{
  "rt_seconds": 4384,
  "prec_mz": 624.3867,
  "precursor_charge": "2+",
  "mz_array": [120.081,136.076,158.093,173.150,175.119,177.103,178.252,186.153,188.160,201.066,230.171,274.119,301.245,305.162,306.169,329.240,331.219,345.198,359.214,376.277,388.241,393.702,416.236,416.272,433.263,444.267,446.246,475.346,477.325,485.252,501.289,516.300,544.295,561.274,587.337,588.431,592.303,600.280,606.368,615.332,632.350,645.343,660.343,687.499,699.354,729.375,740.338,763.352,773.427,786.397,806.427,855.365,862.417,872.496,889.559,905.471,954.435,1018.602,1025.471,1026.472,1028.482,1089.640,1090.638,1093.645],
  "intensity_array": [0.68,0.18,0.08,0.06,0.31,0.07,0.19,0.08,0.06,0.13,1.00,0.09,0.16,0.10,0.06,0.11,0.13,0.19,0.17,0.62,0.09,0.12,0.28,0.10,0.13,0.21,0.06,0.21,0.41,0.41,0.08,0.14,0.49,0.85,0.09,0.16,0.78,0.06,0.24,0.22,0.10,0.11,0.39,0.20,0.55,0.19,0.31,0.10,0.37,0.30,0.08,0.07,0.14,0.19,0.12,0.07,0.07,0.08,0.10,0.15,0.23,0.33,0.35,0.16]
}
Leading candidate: [+229.1629]-ESDVLVK[+229.1629]
Estimated probability: 0.99
Chemical formula: C50[13C]8H100N10[15N]2O17
Theoretical neutral mass: 1246.7538 Da
Error: +4.0 ppm
Intensity explained: 32%
Bond coverage: 6 of 6
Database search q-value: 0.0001
Taxon: Desulfitobacterium hafniense
Neutral mass: 1246.759 Da
Interpreted peaks: 376.277 y1, 475.346 y2, 588.431 y3, 687.499 y4, 889.559 y6, 359.214 b1, 446.246 b2, 561.274 b3, 660.343 b4, 773.427 b5, 872.496 b6, 331.219 a1, 632.350 a4, 230.171 cleaved tag
Another precursor seems to contribute: [+229.1629]-VDGM[+15.9949]DYFR (2+), giving 175.119 y1, 444.267 b2, 485.252 y3, 501.289 b3, 600.280 y4, 763.352 b5

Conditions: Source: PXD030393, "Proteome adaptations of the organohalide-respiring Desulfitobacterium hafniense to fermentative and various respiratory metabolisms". The sample derives from Desulfitobacterium hafniense DCB-2. Experimental condition: strain: DCB-2; material: cells; extract: OFF-Gel peptide fraction; fraction: 01. Protein digestion was performed with trypsin. Spectra were recorded on Orbitrap Fusion Lumos using HCD fragmentation.